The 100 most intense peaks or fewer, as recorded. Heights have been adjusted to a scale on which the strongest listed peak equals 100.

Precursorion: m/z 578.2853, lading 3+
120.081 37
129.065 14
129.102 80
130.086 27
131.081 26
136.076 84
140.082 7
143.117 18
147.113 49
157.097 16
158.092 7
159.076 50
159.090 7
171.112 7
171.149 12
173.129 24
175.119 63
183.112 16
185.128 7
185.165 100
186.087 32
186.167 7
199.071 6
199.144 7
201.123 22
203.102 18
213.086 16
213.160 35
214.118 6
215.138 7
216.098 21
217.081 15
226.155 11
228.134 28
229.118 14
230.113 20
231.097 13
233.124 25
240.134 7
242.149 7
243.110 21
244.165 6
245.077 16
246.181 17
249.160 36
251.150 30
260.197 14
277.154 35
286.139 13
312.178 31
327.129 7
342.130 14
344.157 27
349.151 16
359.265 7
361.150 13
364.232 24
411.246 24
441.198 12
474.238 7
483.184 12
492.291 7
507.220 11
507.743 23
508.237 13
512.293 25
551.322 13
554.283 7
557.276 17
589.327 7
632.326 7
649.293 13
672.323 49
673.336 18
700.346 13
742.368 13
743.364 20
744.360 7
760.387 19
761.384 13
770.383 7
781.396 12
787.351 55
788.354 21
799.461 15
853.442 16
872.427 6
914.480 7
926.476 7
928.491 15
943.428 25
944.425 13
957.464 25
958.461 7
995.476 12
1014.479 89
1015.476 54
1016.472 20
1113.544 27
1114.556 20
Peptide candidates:
  TGGQYLVGGLDC(cam)TVHR 99%
Matched intensity: 42%; Bonds covered: 13 of 15; Measured neutral mass: 1731.834 Da
Peak identities: 131.081 a2, 136.076 Y immonium, 158.092 y1-NH3, 159.076 b2, 175.119 y1, 214.118 internal-VGG, 216.098 b3, 228.134 internal-GGL, 243.110 internal-GGQ, 286.139 internal-GLD, 312.178 y2, 327.129 b4-NH3, 344.157 b4, 349.151 internal-GQY, 411.246 y3, 507.220 b5, 507.743 y9^2+, 512.293 y4, 557.276 y10^2+, 672.323 y5, 787.351 y6, 788.354 y6 M+1, 928.491 b10-H2O, 957.464 y8, 958.461 y8 M+1, 1014.479 y9, 1015.476 y9 M+1, 1016.472 y9 M+2, 1113.544 y10, 1114.556 y10 M+1

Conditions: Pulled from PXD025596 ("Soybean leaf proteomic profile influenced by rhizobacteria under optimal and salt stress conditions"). Biological source: Glycine max. The sample: material: leaf; setting: growth chamber, vermiculite; time: 28 days after planting. Peptides were produced with trypsin as the protease. Instrument of acquisition: Q Exactive HF.